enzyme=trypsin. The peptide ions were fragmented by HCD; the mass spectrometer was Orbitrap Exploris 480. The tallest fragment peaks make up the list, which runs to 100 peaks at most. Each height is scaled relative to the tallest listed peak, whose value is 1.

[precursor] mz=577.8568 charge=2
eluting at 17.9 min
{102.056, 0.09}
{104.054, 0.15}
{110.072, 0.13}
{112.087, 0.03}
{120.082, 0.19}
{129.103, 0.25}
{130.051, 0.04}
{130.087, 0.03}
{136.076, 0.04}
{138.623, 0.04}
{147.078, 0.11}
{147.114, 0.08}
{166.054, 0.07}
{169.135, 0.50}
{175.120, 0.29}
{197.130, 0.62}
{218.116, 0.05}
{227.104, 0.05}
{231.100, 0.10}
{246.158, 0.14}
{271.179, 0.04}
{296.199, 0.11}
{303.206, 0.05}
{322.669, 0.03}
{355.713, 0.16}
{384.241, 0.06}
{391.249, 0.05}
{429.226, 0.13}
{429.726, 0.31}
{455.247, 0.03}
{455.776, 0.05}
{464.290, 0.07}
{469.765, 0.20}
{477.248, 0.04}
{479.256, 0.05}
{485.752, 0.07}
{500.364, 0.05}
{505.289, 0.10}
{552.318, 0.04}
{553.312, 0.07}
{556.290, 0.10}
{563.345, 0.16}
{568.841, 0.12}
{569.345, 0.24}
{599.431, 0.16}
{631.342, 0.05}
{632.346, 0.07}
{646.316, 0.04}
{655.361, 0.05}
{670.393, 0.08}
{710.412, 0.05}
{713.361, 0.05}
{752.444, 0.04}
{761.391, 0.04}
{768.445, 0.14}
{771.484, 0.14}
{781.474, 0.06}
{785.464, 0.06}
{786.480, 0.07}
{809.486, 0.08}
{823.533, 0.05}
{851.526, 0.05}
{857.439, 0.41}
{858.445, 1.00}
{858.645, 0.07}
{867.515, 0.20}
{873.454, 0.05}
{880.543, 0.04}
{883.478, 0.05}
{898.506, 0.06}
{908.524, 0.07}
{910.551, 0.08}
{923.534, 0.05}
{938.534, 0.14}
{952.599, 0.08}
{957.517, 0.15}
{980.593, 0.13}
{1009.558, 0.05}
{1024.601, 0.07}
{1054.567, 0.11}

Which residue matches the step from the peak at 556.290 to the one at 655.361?
The distance between the peaks is 99.071, which fits the residue mass of valine (V), 99.068.

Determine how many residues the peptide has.
Residues: 10.

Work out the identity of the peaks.
175.120: y1 +R, 500.364: y4 +IVI, 599.431: y5 +V, 771.484: y7 +GD, 464.290: y8++ +R, 384.241: b3 +INR, 556.290: b5 +GD, 655.361: b6 +V, 768.445: b7 +I, 867.515: b8 +V, 980.593: b9 +I, 271.179: y2-NH3, 910.551: y8-NH3, 455.776: y8-NH3++, 1024.601: y9-NH3, 952.599: a9, 569.345: p-NH3++, 112.087: imm. R-NH3

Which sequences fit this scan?
INRGDVIVIR
Match confidence: 99%

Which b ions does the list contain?
b3, b5, b6, b7, b8 and b9.